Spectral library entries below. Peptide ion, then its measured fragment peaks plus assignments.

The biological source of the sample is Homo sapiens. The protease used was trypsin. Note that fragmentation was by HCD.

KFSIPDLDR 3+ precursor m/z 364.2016
110.0716	5	?
116.0711	1	?
120.0811	5	Imm-F
129.1027	13	?
130.0655	2	?
130.0862	1	?
141.1028	2	?
147.1134	2	?
158.0566	1	?
158.0928	2	y1-NH3
166.0613	14	?
171.1133	7	?
175.1193	39	y1
185.0427	4	?
185.0929	4	internal PD-CO
185.1647	2	?
197.1658	4	?
201.1240	5	internal SI
202.1077	1	?
203.0529	8	?
207.1605	2	?
213.0876	14	internal PD
215.6447	2	?
223.1559	5	?
229.1182	2	internal DL
231.1500	6	?
234.1245	15	?
235.1072	2	internal FS
248.1760	5	a2
251.1506	100	?
258.1609	9	b2-H2O
259.1439	7	b2-NH3
273.1204	6	y2-NH3
276.1711	16	b2
290.1472	12	y2
299.1542	1	y5-H2O++
301.2038	1	?
308.1590	11	y5++
310.1547	2	?
315.1836	4	?
318.2293	4	?
324.2030	2	?
326.9123	2	?
327.1812	8	?
335.2103	1	a3
345.1952	2	b3-H2O
346.1810	2	b3-NH3
346.2235	12	?
362.2196	2	?
380.2307	6	?
389.2557	2	?
403.2306	40	y3
413.2557	6	?
430.2799	2	?
441.2013	2	internal PDLD
448.2935	7	a4
459.2650	1	b4-NH3
476.2880	13	b4
500.2478	5	y4-H2O
501.2339	2	y4-NH3
516.3184	1	?
518.2580	50	y4
597.3022	4	y5-H2O
615.3100	14	y5
Confidence: near certain

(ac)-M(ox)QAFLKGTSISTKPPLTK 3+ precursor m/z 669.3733
120.0811	22	Imm-F
129.1024	48	y1-H2O
130.0867	9	y1-NH3
145.0972	5	?
147.1129	12	y1
171.1492	8	?
173.0921	6	?
190.0533	64	b1
199.1447	6	?
200.1033	6	internal QA
230.1505	7	y2-H2O
233.1656	7	?
248.1601	10	y2
254.1145	8	b2-CH4SO
276.1352	7	?
308.1977	5	internal PPL
318.1125	24	b2
325.1514	9	b3-CH4SO
347.1693	10	internal QAF
359.0291	7	?
361.0287	6	?
389.1485	31	b3
427.2569	11	y8-H2O++
428.2153	5	?
436.2673	16	y8++
444.2437	15	?
458.3002	6	y4
536.2214	16	b4
537.3396	14	y5-H2O
555.3505	100	y5
556.3640	23	?
557.3452	5	?
576.2654	6	?
600.3595	6	?
600.6868	18	?
606.3602	9	y12-H2O++
615.3590	10	y12++
642.3654	9	?
648.0385	29	precursor-CH4SO+++
649.3007	5	b5
651.3856	10	?
679.4075	18	y13++
683.4448	10	y6
713.4121	9	?
731.8745	6	?
735.9514	11	y14++
760.3890	9	?
784.4837	20	y7
809.4806	19	y15++
818.4724	5	?
836.4811	6	y16-NH3++
845.0012	18	y16++
854.4592	7	?
871.5269	37	y8
889.4262	12	?
900.0283	6	y17-H2O++
900.5204	20	y17-NH3++
909.0301	17	y17++
909.5326	22	y17++ isotope
1004.4933	8	b9-H2O
1071.6545	7	?
1113.6218	5	?
1139.5618	7	?
1229.7128	12	y12
Confidence: near certain

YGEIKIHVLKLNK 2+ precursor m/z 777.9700
101.0714	5	?
110.0714	11	Imm-H
129.1023	100	y1-H2O
130.0867	11	y1-NH3
136.0756	45	Imm-Y
147.1126	13	y1
167.0821	11	?
175.1189	14	?
178.0535	13	?
185.0925	15	?
187.0722	6	?
193.0975	6	a2
197.1288	6	?
204.1347	10	?
210.0252	17	?
221.0925	31	b2
226.1190	22	?
237.1352	14	?
238.1185	11	?
240.1341	6	?
242.1493	6	?
242.1866	15	?
244.1290	12	y2-NH3
249.1602	17	?
251.1505	9	?
254.1142	25	?
257.1615	12	?
258.1446	20	?
261.1556	35	y2
272.1248	5	?
275.1711	17	?
277.1544	57	?
288.2039	10	?
299.9326	10	?
350.1342	75	b3
350.2195	16	internal IHV
374.2406	26	y3
388.2554	16	?
390.2389	37	?
429.2461	35	?
435.2258	10	a4
463.2166	12	b4
478.3134	13	internal KIHV
501.3391	6	?
502.3389	19	y4
573.3896	9	?
591.3986	16	?
613.3333	31	?
614.3347	46	?
615.4225	15	y5
686.3887	12	b6-H2O
704.3948	12	b6
724.7713	10	?
726.4162	11	?
727.4155	16	?
841.4608	8	b7
851.5525	20	y7
883.5172	11	?
940.5251	12	b8
964.6340	13	y8
984.5529	11	?
1053.6028	13	b9
1152.6440	12	?
1153.6434	20	?
Confidence: near certain

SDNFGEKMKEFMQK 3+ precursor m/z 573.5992
101.0705	18	Imm-Q
102.0544	17	Imm-E
104.0523	11	Imm-M
110.0713	17	?
120.0804	78	Imm-F
129.1018	88	y1-H2O
130.0860	25	y1-NH3
131.0812	16	?
136.0754	17	?
147.1124	36	y1
157.0603	70	?
171.1125	24	?
175.0708	60	a2
175.1181	31	?
185.1649	13	?
203.0657	68	b2
219.1496	21	?
225.1588	12	?
234.1235	34	?
240.1338	13	?
257.1617	13	y2-H2O
258.1452	22	y2-NH3
270.1802	61	?
275.1724	22	y2
317.1092	30	b3
400.1816	12	?
406.2149	16	y3
471.2311	13	y7++
495.2327	9	?
534.3050	22	?
539.2527	15	?
553.2859	22	y4
561.2997	19	?
564.3317	16	?
568.2653	12	?
593.2720	10	?
628.3102	86	y10++
632.3335	40	?
633.3418	54	?
634.3553	15	?
682.3266	19	y5
690.8228	12	?
701.8439	64	y11++
706.8422	11	?
707.3490	16	?
750.3543	36	y12-NH3++
750.8680	13	?
758.8644	63	y12++
761.3765	61	?
762.3809	97	?
807.8777	20	y13-NH3++
810.4263	15	y6
816.3732	35	y13++
816.8860	21	?
821.8746	19	?
874.4623	33	?
875.4663	100	?
899.5016	20	?
917.5408	16	?
941.4650	23	y7
981.4527	13	?
1031.5493	30	?
1032.5452	59	?
1479.8839	11	?
Confidence: near certain

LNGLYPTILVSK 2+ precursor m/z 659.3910
120.0806	4	?
129.1021	10	y1-H2O
131.1179	2	?
136.0755	31	Imm-Y
138.0910	2	?
147.1124	4	y1
172.0723	8	internal NG
175.1181	9	?
181.0966	12	?
183.1125	17	?
187.1436	4	?
194.0806	3	?
201.1226	5	?
211.1072	20	b2-NH3
222.1235	4	?
228.1336	33	b2
229.1167	3	?
234.1439	16	y2
240.1334	15	?
249.1599	3	?
250.1182	5	?
257.1606	3	a3
267.1443	27	b3-H2O
268.1285	10	b3-NH3
284.1963	2	?
285.1549	72	b3
294.1804	17	internal PTI-H2O
312.1911	16	internal PTI
317.2215	3	?
333.2120	12	y3
334.1753	3	internal GLY
335.2083	5	?
345.2162	4	?
352.2337	20	?
353.2169	48	?
370.2444	10	?
379.2442	4	y7++
380.2288	10	b4-H2O
381.2115	3	b4-NH3
397.2808	5	?
407.2635	3	?
425.2745	23	internal PTIL
431.1921	3	?
437.0703	4	?
437.1218	3	?
446.2963	13	y4
448.2164	4	internal NGLY
471.2600	9	?
506.3304	10	?
516.2819	5	?
524.3416	14	internal PTILV
559.3824	5	y5
588.3441	5	?
651.3859	3	?
666.2090	3	?
669.3887	3	?
687.4136	4	?
739.4668	4	y7-H2O
757.4789	100	y7
843.4597	3	?
902.5291	3	y8-H2O
920.5444	48	y8
1033.6310	4	y9
1090.6495	17	y10
Confidence: near certain

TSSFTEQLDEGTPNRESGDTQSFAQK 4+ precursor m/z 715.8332
120.0827	47	Imm-F
129.0679	18	?
129.1041	23	y1-H2O
130.0881	14	y1-NH3
147.1151	23	y1
161.0944	48	a2
171.0786	20	b2-H2O
189.0896	46	b2
207.1153	44	internal SF-CO
213.0898	13	internal TE-H2O
217.0845	17	internal ES
229.1205	31	internal LD
231.0997	20	internal TE
235.1109	29	internal SF
240.1015	31	?
245.0797	36	internal DE
257.1640	26	y2-H2O
258.1112	49	b3-H2O
258.1470	32	y2-NH3
275.1741	24	y2
302.1021	14	internal DEG
318.1471	16	internal SFT-H2O
336.1594	18	internal SFT
346.2129	36	y3
359.1622	32	internal TEQ
360.1595	14	?
405.1820	29	b4-H2O
423.1921	16	b4
447.1930	13	?
488.2196	21	?
493.2843	25	y4
506.2311	32	b5-H2O
524.2408	21	b5
580.3179	83	y5
587.2743	13	?
599.2554	19	?
617.2626	25	?
635.2759	25	b6-H2O
653.2863	23	b6
670.3142	18	?
691.3534	17	y6-NH3
708.3757	21	y6
745.3274	21	?
756.3351	30	?
763.3359	28	b7-H2O
774.3757	14	y14-NH3++
781.3467	48	b7
782.8796	100	y14++
809.4252	41	y7
833.4048	13	y15++
852.9125	19	y16-H2O++
853.4103	26	y16-NH3++
857.3862	14	?
858.4017	14	?
861.9171	61	y16++
917.4362	19	y17-H2O++
926.4396	34	y17++
940.4636	32	?
974.9534	24	y18-H2O++
983.9551	34	y18++
984.4560	47	y18++ isotope
1009.4599	15	b9
1031.9923	16	y19-NH3++
1040.4991	19	y19++
Confidence: near certain